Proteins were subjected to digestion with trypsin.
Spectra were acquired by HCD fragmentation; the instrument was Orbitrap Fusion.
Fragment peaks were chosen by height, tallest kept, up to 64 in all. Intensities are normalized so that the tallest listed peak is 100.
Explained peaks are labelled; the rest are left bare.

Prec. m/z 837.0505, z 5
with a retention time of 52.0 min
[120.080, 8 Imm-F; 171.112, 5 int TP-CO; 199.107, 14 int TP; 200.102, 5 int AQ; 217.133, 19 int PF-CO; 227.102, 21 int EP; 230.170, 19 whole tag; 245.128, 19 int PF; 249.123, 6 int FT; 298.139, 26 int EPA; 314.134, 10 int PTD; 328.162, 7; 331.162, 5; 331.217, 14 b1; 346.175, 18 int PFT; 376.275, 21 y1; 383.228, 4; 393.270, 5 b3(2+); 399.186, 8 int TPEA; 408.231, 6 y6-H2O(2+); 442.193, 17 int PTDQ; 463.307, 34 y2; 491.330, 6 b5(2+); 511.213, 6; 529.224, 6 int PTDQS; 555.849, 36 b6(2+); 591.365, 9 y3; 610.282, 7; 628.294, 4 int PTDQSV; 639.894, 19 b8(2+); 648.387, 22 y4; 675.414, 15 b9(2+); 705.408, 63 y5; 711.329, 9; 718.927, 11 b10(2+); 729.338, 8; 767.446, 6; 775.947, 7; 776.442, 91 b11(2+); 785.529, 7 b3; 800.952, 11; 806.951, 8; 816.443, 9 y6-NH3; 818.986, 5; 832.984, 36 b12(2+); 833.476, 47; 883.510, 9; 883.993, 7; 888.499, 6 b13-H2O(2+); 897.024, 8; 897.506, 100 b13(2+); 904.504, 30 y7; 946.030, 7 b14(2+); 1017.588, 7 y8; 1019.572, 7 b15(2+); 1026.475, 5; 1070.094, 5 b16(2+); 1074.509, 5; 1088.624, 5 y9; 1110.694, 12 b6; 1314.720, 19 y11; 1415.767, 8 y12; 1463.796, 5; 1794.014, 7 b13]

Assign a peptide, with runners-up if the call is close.
[+229.1629]-TPK[+229.1629]PVEPAASDLEPFTPTDQSVTPEAIAQGGQSK[+229.1629] (confidence 99%)

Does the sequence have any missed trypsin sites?
No.

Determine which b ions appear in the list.
b1, b3, b5, b6, b8, b9, b10, b11, b12, b13, b14, b15 and b16.

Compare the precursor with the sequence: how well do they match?
Theoretical m/z 837.0502; mass error +0.3 ppm.

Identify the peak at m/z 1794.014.
The peak at m/z 1794.014 is the ion b13, which here means the first 13 residues (TPKPVEPAASDLE), charge 1+.